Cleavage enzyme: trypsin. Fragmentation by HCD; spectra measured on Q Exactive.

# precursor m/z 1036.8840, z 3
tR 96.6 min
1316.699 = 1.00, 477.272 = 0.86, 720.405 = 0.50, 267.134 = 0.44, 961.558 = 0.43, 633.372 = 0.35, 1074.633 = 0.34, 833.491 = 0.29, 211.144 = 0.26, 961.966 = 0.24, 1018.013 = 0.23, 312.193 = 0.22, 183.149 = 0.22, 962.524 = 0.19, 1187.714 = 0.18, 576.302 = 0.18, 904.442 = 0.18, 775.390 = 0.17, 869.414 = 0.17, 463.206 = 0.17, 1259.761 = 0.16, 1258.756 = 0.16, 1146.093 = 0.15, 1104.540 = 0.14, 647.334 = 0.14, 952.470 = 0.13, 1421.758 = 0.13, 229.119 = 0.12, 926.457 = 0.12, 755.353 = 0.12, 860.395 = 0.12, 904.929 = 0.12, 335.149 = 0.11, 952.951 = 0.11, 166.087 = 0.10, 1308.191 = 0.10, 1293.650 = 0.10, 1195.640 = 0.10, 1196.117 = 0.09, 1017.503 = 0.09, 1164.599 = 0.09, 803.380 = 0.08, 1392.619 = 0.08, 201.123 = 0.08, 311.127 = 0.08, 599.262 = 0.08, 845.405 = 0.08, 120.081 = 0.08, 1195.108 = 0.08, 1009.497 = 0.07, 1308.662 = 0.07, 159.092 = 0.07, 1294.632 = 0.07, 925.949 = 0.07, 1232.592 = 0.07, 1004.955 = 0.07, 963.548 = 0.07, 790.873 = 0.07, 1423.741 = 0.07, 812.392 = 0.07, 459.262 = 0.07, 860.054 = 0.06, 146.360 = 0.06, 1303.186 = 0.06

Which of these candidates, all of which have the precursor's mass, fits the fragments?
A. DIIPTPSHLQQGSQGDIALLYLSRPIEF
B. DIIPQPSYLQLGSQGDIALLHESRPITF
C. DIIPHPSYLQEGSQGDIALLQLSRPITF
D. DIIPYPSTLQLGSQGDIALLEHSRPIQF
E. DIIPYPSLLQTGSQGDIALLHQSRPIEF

(C)

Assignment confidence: 99%
Annotation: 120.081: imm F, 166.087: y1, 183.149: internal IP-CO, 201.123: a2, 211.144: internal IP, 229.119: b2, 267.134: y2, 312.193: internal PIT, 459.262: y4-H2O, 477.272: y4, 633.372: y5, 647.334: b11++, 720.405: y6, 803.380: b15-NH3++, 833.491: y7, 860.395: b16-H2O++, 869.414: b16++, 925.949: b17++, 926.457: b17++ iso1, 952.470: b18-H2O++, 952.951: b18-NH3++, 961.558: y8, 1009.497: b19-NH3++, 1018.013: b19++, 1074.633: y9, 1164.599: b10, 1187.714: y10, 1258.756: y11, 1259.761: y11 iso1, 1293.650: b11, 1308.191: b24-NH3++, 1316.699: b24++, 1421.758: b26++